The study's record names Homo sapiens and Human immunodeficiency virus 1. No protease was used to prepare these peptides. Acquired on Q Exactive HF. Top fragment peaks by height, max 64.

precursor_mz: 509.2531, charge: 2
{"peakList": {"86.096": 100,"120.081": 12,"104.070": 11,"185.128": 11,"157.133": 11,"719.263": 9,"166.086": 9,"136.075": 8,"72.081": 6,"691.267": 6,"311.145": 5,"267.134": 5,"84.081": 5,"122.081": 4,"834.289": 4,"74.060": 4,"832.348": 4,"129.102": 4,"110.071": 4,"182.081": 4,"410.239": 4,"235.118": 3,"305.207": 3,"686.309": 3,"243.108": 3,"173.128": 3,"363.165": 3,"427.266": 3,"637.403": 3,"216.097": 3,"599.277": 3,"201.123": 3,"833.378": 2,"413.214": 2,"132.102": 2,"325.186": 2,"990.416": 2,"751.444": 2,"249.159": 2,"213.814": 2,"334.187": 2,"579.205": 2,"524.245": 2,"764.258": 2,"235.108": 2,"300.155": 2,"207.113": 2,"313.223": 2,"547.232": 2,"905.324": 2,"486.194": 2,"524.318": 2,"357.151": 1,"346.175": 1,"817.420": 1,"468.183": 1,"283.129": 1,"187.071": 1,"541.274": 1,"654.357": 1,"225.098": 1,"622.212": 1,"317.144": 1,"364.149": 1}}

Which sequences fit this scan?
{"IAFSIENSH": "very strong"}

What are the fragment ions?
243.108 -> y2, 357.151 -> y3, 486.194 -> y4, 599.277 -> y5, 686.309 -> y6, 833.378 -> y7, 185.128 -> b2, 225.098 -> y2-H2O, 468.183 -> y4-H2O, 157.133 -> a2, 173.128 -> internal SI-CO, 201.123 -> internal SI, 207.113 -> internal FS-CO, 235.108 -> internal FS, 86.096 -> imm. L/I, 110.071 -> imm. H, 120.081 -> imm. F

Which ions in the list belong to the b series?
b2.

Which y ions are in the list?
y2, y3, y4, y5, y6 and y7.

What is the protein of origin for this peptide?
Protein aurora borealis (BORA, Q6PGQ7, Homo sapiens), residues 466 to 474.